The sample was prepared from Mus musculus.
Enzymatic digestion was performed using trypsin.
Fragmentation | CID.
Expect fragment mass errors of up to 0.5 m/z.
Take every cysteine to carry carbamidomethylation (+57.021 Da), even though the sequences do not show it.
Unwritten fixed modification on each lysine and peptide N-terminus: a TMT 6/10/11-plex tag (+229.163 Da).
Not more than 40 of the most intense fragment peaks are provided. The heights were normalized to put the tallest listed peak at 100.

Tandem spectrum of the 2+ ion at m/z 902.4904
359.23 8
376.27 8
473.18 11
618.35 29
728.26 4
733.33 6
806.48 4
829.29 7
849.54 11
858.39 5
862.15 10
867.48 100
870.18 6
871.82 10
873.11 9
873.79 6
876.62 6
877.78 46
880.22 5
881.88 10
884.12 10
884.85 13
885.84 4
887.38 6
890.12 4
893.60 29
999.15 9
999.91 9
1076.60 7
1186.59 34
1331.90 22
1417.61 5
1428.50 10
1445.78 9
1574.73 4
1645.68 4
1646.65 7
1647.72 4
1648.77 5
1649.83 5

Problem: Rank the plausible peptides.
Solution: ENPSATLEDLEK (prob. 0.99)

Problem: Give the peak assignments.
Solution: 376.27 [y1]; 473.18 [b2]; 618.35 [y3]; 728.26 [b5]; 733.33 [y4]; 829.29 [b6]; 893.60 [parent-H2O^2]; 1076.60 [y7]; 1186.59 [b9]; 1428.50 [b11]; 1445.78 [y11]

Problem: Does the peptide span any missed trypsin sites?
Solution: No missed sites.